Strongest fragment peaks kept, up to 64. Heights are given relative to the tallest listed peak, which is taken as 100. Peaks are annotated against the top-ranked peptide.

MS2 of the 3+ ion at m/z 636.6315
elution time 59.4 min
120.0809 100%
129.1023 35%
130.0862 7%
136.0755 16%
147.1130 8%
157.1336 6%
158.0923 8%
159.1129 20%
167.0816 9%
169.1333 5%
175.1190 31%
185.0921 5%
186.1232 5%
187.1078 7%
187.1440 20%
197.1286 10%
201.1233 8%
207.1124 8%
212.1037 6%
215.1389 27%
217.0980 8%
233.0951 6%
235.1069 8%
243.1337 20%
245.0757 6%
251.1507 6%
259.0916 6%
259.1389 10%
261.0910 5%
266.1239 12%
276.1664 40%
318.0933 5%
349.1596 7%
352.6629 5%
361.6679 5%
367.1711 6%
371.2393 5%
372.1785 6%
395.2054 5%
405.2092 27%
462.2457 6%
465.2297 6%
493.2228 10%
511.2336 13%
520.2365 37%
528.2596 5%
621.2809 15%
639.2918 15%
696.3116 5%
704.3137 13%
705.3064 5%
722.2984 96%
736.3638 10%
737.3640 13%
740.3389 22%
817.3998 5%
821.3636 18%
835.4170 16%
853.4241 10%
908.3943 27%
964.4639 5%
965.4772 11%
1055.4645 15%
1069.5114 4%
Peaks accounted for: Imm-F = 120.08, y1-NH3 = 158.09, internal-SV-CO = 159.11, y1 = 175.12, internal-SV = 187.11, internal-TI-CO = 187.14, internal-TI-H2O = 197.13, internal-FS-CO = 207.11, internal-TI = 215.14, internal-FS-H2O = 217.10, a2 = 233.10, internal-FS = 235.11, internal-DE = 245.08, internal-IH = 251.15, y2-NH3 = 259.14, b2 = 261.09, internal-HQ = 266.12, y2 = 276.17, internal-SDD = 318.09, internal-HQT-H2O = 349.16, b6-H2O^2+ = 361.67, internal-HQT = 367.17, y3 = 405.21, b4-H2O = 493.22, b4 = 511.23, y4 = 520.24, b5-H2O = 621.28, b5 = 639.29, y6 = 722.30, b6 = 740.34, y7 = 821.36, b7-H2O = 835.42, b7 = 853.42, y8 = 908.39, y9 = 1055.46, b9-H2O = 1069.51
Putative IDs:
  EMIHQTIFSVSDDETR, probability 99%
PTMs: none
Formula: C80H126N22O30S
Cleavages seen: 12 of 15
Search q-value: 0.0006
Source protein: Beta sliding clamp (dnaN, Q73R60)
Organism: Treponema denticola

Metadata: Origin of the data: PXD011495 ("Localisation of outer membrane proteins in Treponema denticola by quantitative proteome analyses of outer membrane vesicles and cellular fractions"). The sample analysed here came from Treponema denticola ATCC 35405. Experimental condition: strain: ATCC 35405. Proteins were proteolysed with trypsin. Instrument | Q Exactive.